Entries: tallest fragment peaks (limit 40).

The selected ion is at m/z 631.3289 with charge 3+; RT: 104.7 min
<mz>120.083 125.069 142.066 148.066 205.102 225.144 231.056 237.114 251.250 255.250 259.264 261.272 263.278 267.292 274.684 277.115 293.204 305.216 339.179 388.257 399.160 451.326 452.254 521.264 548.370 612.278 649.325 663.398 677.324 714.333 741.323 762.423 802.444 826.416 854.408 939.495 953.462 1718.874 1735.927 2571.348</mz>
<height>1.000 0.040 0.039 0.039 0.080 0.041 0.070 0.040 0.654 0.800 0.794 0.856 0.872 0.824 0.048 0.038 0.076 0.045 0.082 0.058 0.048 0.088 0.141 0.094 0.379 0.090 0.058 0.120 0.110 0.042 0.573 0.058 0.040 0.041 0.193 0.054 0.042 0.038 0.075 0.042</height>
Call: (+304.21)-M(+15.99)C(+57.02)EIVFEDPK(+304.21)
Confidence: 0.99
Competing matches: none close
Modifications: a TMTpro tag on the N-terminus, oxidation on M1, carbamidomethylation on C2 and a TMTpro tag on K10
Chemical formula: C71[13C]14H136N14[15N]4O25S2
Calculated mass: 1890.9717 Da
Share of listed intensity explained: 33%
Order not shown by the fragments: F6-E7
Peaks accounted for:
| m/z | ion |
|---|---|
| 120.083 | Imm-F |
| 741.323 | b3 |
| 548.370 | y2 |
| 854.408 | b4 |
| 452.254 | b1 |
| 663.398 | y3 |
| 677.324 | b3-CH4SO |
| 612.278 | b2 |
| 451.326 | y1 |
| 939.495 | y5 |
| 305.216 | whole tag |
| 953.462 | b5 |
| 826.416 | a4 |

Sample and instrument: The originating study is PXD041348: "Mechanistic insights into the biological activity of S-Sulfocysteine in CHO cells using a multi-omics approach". Sampled organism(s): Cricetulus griseus. Proteolytic enzyme: trypsin. Acquired on timsTOF Pro.